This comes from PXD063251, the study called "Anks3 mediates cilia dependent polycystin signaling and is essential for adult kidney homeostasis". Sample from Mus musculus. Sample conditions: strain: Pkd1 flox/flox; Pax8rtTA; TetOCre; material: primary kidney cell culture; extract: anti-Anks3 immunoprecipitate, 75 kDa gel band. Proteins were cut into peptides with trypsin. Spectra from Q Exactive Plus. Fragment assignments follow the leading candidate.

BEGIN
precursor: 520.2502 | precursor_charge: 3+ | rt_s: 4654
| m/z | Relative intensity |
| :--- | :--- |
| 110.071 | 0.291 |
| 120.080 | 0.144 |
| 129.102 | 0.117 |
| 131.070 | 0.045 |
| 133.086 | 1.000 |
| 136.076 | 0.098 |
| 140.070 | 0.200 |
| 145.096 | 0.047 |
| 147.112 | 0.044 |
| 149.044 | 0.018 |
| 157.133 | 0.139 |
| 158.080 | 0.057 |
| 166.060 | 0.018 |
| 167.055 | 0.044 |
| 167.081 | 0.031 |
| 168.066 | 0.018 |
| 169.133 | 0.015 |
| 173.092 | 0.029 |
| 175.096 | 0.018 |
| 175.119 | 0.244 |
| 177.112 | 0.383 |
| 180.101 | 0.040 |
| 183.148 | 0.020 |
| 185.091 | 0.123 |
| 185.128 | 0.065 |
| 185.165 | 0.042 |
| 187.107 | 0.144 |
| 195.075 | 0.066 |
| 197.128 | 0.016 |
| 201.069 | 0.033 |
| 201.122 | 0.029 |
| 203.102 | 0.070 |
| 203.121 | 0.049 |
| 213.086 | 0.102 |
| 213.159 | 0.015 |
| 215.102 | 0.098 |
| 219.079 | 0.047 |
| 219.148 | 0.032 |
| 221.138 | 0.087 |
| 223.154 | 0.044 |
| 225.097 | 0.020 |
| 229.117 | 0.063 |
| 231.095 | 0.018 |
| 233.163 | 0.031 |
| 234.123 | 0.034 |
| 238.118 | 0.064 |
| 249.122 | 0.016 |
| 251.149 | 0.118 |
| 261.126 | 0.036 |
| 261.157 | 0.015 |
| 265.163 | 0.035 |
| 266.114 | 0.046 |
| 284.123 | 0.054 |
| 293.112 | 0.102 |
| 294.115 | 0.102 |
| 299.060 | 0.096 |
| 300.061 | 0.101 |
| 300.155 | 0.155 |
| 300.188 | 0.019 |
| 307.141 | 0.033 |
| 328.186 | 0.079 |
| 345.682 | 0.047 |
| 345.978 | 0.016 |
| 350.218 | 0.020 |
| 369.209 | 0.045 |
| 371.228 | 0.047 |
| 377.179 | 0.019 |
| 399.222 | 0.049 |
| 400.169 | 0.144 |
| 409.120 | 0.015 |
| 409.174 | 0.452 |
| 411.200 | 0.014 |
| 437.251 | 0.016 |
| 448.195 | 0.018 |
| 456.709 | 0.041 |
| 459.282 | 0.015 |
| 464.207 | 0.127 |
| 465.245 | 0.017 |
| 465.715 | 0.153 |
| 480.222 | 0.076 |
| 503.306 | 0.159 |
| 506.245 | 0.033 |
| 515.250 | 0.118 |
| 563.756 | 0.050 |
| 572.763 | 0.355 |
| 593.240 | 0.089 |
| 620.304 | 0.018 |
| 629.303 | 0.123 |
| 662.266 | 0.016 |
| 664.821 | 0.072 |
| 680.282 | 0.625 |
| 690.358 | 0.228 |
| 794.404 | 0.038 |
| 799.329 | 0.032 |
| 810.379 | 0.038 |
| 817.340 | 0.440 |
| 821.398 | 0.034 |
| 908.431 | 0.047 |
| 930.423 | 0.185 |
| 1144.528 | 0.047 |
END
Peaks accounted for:
- 680.28: y6
- 409.17: y7^2
- 817.34: y7
- 572.76: y10^2
- 110.07: immonium H
- 175.12: y1
- 930.42: y8
- 300.16: internal-ALD
- 465.72: y8^2
- 187.11: internal-DV-28
- 400.17: y7-18^2
- 157.13: internal-AL-28
- 464.21: y4
- 251.15: internal-LH
- 515.25: y9^2
- 213.09: b2-18
- 215.10: internal-DV
- 328.19: internal-LDV
- 664.82: y12^2
- 203.10: a2
- 185.13: internal-AL
- 229.12: internal-LD
- 284.12: b3-18
- 563.76: y10-18^2
- 399.22: internal-ALDV
- 1144.53: y10
- 145.10: internal-TA-28
- 223.15: internal-LH-28
- 185.17: internal-VL-28
- 456.71: y8-18^2
- 506.25: y9-18^2
- 799.33: y7-18
- 201.12: internal-LD-28
- 173.09: internal-TA
- 225.10: internal-HS
- 350.22: internal-VLH
- 377.18: y3
- 620.30: y11-18^2
- 231.10: b2
- 465.25: internal-DVLH
- 662.27: y6-18
- 437.25: internal-VLHS
- 213.16: internal-VL
Best match: ETALDVLHSESSDR
Estimated confidence: 99%
Alternative assignments: nothing close
Chemical formula: C63H103N19O27 | Calculated monoisotopic mass: 1557.7271 Da | Intensity explained: 52% | Bond coverage: 9 of 13 | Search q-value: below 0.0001 | Protein: Merlin (Nf2, P46662) | Organism: Mus musculus